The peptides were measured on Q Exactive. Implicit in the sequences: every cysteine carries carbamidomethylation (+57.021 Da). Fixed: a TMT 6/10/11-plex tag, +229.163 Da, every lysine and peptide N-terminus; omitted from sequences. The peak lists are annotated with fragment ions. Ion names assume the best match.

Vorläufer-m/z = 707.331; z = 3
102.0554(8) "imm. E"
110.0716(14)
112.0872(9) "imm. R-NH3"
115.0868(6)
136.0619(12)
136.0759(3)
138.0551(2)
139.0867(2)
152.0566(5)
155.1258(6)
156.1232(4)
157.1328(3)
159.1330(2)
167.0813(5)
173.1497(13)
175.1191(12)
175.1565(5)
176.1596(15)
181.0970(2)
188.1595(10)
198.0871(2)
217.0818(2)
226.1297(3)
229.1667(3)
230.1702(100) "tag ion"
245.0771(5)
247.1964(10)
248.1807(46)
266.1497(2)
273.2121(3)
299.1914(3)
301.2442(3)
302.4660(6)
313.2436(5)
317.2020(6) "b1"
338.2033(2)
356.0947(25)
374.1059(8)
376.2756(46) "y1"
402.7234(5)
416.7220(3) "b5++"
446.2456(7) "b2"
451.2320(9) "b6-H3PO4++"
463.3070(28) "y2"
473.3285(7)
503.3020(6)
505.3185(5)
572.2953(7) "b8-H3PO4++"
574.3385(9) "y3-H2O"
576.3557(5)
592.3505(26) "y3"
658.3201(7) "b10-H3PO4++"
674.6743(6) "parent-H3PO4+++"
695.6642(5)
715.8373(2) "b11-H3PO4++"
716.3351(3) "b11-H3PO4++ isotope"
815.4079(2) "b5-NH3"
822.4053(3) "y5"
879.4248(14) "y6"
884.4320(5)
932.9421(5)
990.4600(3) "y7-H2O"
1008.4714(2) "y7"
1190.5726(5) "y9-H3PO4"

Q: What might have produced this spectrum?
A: SERTES[+79.9663]LEGDDESK (confidence 98%)

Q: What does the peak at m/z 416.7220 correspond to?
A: It is b5++ at m/z 416.7220: the first 5 residues (SERTE), charge 2+.

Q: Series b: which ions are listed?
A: b1, b2 and b5.

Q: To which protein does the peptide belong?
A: Zinc finger CCCH domain-containing protein 13 (ZC3H13, Q5T200), residues 1433 to 1446.